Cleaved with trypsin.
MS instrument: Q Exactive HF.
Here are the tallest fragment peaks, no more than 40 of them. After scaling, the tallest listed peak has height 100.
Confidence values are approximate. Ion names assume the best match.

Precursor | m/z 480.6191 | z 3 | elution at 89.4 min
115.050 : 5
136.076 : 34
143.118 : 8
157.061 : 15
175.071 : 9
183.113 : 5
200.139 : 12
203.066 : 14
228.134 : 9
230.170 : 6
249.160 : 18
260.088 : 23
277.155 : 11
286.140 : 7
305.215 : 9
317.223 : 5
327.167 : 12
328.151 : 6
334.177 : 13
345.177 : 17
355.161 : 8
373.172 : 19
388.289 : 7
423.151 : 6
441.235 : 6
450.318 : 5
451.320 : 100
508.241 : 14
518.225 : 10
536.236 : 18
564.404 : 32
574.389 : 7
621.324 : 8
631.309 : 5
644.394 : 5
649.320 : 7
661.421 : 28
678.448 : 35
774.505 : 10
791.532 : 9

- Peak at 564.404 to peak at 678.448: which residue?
  The residue matching the gap of 114.044 is asparagine (N), residue mass 114.043.

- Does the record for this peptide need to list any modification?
  Yes. Modification list: a TMTpro tag on K10.

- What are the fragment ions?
  y1 +K[+304.2071] at 451.320, y2 +L at 564.404, y3 +N at 678.448, y4 +I at 791.532, b2 +SD at 203.066, b3 +G at 260.088, b4 +I at 373.172, b5 +Y at 536.236, b6 +I at 649.320, y3-NH3 at 661.421, y4-NH3 at 774.505, b4-H2O at 355.161, b5-H2O at 518.225, b6-H2O at 631.309, a2 at 175.071, a4 at 345.177, a5 at 508.241, a6 at 621.324, IN-CO internal at 200.139, IN internal at 228.134, IY-CO internal at 249.160, IY internal at 277.155, DGI internal at 286.140, GIY internal at 334.177, imm(Y) at 136.076, cleaved tag at 305.215

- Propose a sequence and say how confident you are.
  SDGIYIINLK[+304.2071]
Confidence in the match: 0.99